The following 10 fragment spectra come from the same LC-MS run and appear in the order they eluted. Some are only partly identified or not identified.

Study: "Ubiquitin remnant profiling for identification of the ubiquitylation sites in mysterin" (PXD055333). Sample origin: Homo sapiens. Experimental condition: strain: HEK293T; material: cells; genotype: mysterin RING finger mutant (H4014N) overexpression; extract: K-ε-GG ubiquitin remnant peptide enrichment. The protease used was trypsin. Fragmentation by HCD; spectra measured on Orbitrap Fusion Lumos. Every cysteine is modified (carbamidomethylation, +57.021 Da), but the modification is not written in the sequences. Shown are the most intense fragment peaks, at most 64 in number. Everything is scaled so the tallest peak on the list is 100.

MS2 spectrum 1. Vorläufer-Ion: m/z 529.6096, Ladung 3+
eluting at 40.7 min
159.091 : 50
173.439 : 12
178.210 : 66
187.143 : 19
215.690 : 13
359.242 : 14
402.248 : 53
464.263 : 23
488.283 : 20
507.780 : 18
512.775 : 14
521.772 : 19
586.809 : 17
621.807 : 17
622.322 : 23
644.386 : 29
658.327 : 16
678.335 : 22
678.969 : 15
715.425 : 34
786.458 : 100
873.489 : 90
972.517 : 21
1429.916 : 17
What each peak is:
- y_3, 359.24
- y_4, 488.28
- y_7, 972.52
- y_9 2+, 586.81
- y_10 2+, 622.32
- y_11-NH3 2+, 678.34
- a_2, 187.14
Best match: LTEAAEQNK[+114.0429]EAIR - 90%

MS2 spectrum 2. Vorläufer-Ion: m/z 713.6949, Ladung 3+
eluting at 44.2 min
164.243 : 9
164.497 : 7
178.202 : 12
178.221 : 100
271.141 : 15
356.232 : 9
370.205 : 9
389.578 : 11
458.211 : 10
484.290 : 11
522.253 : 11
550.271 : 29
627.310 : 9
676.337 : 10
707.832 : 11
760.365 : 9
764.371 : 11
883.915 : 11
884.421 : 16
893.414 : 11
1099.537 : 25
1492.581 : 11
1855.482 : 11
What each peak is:
- y_5, 522.25
- y_7, 760.37
- y_10, 1099.54
- y_10 2+, 550.27
- y_13 2+, 707.83
- y_14 2+, 764.37
- b_2, 356.23
- b_3, 484.29
- y_16-NH3 2+, 883.92
- y_16-NH3 2+ iso1, 884.42
Best match: LK[+114.0429]QQIAEDPELTHSSSNK - 90%

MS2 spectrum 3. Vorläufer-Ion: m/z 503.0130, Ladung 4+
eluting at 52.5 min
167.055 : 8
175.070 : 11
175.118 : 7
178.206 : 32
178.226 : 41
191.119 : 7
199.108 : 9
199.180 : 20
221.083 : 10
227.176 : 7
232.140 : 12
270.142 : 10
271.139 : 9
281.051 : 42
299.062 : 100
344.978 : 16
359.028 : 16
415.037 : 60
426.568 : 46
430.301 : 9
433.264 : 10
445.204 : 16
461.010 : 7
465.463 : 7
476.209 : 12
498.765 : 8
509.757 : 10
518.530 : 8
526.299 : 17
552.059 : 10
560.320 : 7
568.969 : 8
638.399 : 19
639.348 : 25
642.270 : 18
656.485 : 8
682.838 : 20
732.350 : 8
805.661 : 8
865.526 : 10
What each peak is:
- y_4, 430.30
- y_6, 638.40
- y_8, 865.53
- y_8 2+, 433.26
- y_10 2+, 526.30
- y_12 2+, 639.35
- y_12 3+, 426.57
- b_2, 175.07
- b_6, 732.35
- b_3-H2O, 270.14
- prec-NH3 4+, 498.77
- internal-K[+114.0429]SD, 445.20
Best match: SSLK[+114.0429]SDPEGENIHAGLLK - 90%

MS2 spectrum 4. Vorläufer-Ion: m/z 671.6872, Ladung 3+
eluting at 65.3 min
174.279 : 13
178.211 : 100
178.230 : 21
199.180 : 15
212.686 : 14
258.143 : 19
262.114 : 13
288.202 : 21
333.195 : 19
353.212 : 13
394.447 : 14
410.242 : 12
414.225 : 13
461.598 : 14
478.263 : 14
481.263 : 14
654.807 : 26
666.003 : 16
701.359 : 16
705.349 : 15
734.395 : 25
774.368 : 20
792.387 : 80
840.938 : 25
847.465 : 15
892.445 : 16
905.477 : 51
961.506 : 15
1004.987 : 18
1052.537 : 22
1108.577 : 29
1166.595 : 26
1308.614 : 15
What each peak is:
- y_2, 333.20
- y_5, 705.35
- y_6, 792.39
- y_7, 905.48
- y_8, 1052.54
- y_9, 1166.60
- y_13 2+, 892.45
- b_5, 734.40
- b_6, 847.47
- b_7, 961.51
- b_7 2+, 481.26
- b_8, 1108.58
- b_13 2+, 840.94
- y_6-H2O, 774.37
- prec-NH3 3+, 666.00
- internal-KE, 258.14
Best match: TKK[+114.0429]DFINFISDKEWK - 85%; else TK[+114.0429]KDFINFISDKEWK - 15%

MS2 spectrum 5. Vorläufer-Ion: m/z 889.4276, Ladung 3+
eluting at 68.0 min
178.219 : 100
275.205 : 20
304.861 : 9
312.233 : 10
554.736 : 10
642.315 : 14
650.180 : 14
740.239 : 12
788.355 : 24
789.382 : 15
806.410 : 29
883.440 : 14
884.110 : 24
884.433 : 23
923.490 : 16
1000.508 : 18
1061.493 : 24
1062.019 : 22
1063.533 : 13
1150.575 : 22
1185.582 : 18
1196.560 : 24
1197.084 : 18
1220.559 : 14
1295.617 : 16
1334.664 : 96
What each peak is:
- y_6, 806.41
- y_9, 1063.53
- y_10, 1150.58
- y_12, 1334.66
- y_18 2+, 1061.49
- b_6, 642.32
- y_6-NH3, 789.38
- y_11-NH3, 1220.56
- prec-H2O 3+, 883.44
- internal-PDEGFK[+114.0429], 788.36
Best match: ITSENPDEGFK[+114.0429]PSSGTVQELNFR - 90%

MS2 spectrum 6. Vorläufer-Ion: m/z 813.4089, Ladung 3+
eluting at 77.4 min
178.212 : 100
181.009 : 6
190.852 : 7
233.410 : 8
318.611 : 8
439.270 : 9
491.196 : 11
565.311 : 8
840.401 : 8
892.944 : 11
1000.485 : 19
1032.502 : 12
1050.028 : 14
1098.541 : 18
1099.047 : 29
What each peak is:
- y_17 2+, 1000.49
- y_18 2+, 1050.03
- y_19 2+, 1098.54
- b_3, 439.27
- y_19 2+ iso1, 1099.05
Best match: K[+114.0429]PVTDCVISVPSFFTDAERR - 60%; else something unlisted - 40%

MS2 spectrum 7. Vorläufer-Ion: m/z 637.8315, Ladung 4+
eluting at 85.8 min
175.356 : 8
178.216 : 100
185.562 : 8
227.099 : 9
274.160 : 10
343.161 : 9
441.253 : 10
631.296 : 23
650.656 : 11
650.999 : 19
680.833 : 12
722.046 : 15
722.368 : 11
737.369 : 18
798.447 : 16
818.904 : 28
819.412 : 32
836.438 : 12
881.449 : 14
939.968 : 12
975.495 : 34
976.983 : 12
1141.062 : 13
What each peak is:
- y_5, 631.30
- y_7, 881.45
- y_11 2+, 680.83
- y_12 2+, 737.37
- y_13 2+, 818.90
- y_14 2+, 939.97
- y_15 2+, 975.50
- y_15 3+, 650.66
- y_17 3+, 722.05
- internal-LDN, 343.16
- y_13 2+ iso1, 819.41
Best match: LGVDTIAK[+114.0429]YLDNIHLHPEEEK - 90%

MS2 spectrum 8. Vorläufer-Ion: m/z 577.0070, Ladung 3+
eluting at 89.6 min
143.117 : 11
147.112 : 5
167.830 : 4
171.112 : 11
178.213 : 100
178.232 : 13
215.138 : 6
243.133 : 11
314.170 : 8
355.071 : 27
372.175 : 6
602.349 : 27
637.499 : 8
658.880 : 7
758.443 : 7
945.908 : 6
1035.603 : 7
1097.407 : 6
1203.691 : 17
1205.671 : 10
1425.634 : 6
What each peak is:
- y_1, 147.11
- y_7, 1035.60
- y_9, 1203.69
- y_9 2+, 602.35
- y_10 2+, 658.88
- b_2, 171.11
- a_2, 143.12
- internal-ALE, 314.17
Best match: VALELPASK[+114.0429]FLWLK - 85%; else something unlisted - 15%

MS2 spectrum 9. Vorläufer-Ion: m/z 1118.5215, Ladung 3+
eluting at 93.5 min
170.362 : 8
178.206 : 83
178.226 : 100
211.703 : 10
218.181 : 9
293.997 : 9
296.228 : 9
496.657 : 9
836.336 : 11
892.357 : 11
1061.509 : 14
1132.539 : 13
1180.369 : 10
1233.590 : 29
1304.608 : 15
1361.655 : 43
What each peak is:
- y_9, 1061.51
- y_10, 1132.54
- y_11, 1233.59
- y_12, 1304.61
- y_13, 1361.66
Best match: EK[+114.0429]NTSSETTMEEELGLVGATADDTEAELIR - 60%; else something unlisted - 40%

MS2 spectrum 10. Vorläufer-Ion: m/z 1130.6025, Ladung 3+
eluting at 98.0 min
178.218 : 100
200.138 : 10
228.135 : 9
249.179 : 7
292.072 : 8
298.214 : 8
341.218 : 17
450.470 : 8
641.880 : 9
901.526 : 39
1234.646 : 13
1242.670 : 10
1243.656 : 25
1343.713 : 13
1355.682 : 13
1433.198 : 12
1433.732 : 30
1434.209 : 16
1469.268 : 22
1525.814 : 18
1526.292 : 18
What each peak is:
- y_8, 901.53
- y_11, 1242.67
- y_12, 1343.71
- b_2, 228.14
- b_3, 341.22
- a_2, 200.14
- internal-ILA, 298.21
Best match: NLILAGVK[+114.0429]GLTMLDHEQVTPEDPGAQFLIR - 60%; else something unlisted - 40%